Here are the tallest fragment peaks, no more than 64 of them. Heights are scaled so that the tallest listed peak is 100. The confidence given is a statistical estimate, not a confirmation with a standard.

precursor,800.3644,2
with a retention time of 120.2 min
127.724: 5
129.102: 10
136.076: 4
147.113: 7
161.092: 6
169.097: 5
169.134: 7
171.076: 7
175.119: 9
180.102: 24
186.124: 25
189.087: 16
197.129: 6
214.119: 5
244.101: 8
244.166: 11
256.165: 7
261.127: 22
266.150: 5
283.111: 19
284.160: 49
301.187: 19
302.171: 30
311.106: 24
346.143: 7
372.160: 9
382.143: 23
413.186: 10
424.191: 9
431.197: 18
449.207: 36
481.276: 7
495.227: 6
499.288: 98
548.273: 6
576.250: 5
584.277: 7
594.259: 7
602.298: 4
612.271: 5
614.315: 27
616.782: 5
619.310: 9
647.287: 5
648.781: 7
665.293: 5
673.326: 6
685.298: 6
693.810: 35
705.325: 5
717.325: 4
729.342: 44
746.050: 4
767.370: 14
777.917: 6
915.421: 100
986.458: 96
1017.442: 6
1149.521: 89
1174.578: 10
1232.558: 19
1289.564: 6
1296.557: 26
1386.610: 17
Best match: NVPSNANWDQC(nem)VK
Reliability: 0.90
Mods: N-ethylmaleimide on C11
Backbone bonds with an ion: 6 of 12
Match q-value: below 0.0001
Organism: Drosophila melanogaster
Assignments: {"y1-18": 129.102, "y1": 147.113, "a2": 186.124, "b2": 214.119, "y4": 602.298, "y11-17(2+)": 685.298, "y11(2+)": 693.810, "y5": 717.325, "y7": 1017.442, "y10": 1289.564, "y11": 1386.610}
Probable second peptide in the scan: STIM(ox)YAWDDPTGPK (2+), giving b2 189.087, y2 244.166, y3 301.187, b3 302.171, b4 449.207, y5 499.288, b5 612.271, y6 614.315, y7 729.342, y8 915.421, y9 986.458, y10 1149.521, y11 1296.557

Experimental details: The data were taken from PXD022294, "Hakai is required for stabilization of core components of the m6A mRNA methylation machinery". Organism: Drosophila melanogaster. Recorded for this sample: strain: S2R+; material: cells; genotype: control knockdown (lacZ dsRNA). Protease for the digest: trypsin. MS instrument: Q Exactive Plus | fragmentation: HCD.